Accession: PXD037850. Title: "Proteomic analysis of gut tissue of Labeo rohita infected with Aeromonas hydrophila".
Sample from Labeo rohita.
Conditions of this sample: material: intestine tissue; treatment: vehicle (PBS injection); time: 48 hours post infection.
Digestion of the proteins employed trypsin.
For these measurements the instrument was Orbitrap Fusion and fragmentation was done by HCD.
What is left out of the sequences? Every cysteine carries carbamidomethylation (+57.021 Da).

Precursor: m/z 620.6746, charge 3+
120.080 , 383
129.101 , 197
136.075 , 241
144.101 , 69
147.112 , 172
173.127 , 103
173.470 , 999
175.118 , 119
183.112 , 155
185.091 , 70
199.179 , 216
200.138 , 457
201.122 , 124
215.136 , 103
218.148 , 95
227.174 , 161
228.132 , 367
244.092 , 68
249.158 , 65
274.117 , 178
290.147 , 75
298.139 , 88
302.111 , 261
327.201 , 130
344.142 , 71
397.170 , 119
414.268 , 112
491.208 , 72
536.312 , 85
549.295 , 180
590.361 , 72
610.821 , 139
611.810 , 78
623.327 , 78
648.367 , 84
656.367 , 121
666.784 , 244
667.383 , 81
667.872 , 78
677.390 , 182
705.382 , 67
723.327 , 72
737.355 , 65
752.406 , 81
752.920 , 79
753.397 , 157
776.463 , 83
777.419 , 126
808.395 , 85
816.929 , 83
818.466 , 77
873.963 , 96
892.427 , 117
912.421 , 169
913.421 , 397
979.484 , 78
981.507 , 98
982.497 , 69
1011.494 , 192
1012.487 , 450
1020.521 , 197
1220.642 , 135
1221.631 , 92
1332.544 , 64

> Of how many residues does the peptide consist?
Residues: 17.

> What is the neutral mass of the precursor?
1859.002 Da, i.e. (m/z − 1.00728) × 3.

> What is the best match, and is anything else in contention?
LNEGLLTVDEVSSSLRK
ID confidence: high

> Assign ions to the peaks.
129.101 -> y1-H2O+; 147.112 -> y1+; 200.138 -> a2+; 228.132 -> b2+; 344.142 -> VDE internal; 397.170 -> b4-NH3+; 590.361 -> y5+; 610.821 -> y11++; 623.327 -> b6-NH3+; 677.390 -> y6+; 752.406 -> y14++; 776.463 -> y7+; 816.929 -> y15++; 873.963 -> y16++; 1020.521 -> y9+; 1220.642 -> y11+

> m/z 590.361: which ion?
At m/z 590.361: y5+, corresponding to the last 5 residues (SSLRK), charge 1+.

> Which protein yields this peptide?
Plectin isoform X1 (ROHU_037084, A0A498M5E1), residues 3739 to 3755 (not unique: other genes encoding it, 1).

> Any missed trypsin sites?
1, after R16.

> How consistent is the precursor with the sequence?
The deviation from the calculated m/z of 620.6739 is +1.1 ppm.